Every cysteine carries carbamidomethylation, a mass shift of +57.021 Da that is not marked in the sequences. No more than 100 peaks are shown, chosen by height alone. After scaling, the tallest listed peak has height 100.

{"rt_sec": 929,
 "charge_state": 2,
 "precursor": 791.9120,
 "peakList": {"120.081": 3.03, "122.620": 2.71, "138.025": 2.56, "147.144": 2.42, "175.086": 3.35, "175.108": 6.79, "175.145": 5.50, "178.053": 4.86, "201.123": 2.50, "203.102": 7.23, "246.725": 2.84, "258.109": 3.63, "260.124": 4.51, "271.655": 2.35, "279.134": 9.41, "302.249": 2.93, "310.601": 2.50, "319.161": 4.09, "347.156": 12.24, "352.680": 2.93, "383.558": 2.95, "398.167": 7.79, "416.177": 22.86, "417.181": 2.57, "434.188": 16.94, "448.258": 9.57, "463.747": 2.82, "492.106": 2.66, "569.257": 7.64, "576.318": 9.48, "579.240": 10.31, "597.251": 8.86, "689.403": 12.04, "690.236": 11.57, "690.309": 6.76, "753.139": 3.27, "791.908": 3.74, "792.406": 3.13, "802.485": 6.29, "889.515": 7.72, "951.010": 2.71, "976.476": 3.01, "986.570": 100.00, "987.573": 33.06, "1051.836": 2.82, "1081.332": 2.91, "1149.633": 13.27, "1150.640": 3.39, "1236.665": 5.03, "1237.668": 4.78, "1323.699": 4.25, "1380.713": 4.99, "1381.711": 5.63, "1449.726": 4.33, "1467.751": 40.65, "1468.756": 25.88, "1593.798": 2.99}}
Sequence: (me2)-SSGSSYPSLLQCLK(me2), probability 0.90
PTMs: dimethylation on the N-terminus and dimethylation on K14
Elemental formula: C69H115N17O23S
Monoisotopic mass: 1581.8072 Da
Precursor mass error: +1.4 ppm
Intensity explained: 80%
Peak annotations:
a2: 175.108
y1: 175.145
int. SL: 201.123
b2: 203.102
b3: 260.124
a4: 319.161
b4: 347.156
b5-H2O: 416.177
b5-H2O 13C: 417.181
b5: 434.188
y3: 448.258
a6: 569.257
y4: 576.318
b6-H2O: 579.240
b6: 597.251
y5: 689.403
prec^2: 791.908
prec^2 13C: 792.406
y6: 802.485
y7: 889.515
y8: 986.570
y8 13C: 987.573
y9: 1149.633
y9 13C: 1150.640
y10: 1236.665
y10 13C: 1237.668
y11: 1323.699
y12: 1380.713
y12 13C: 1381.711
y13: 1467.751
y13 13C: 1468.756

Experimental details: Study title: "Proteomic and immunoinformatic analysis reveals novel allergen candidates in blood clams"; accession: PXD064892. Digestion was done with trypsin. The instrument was Orbitrap Exploris 240.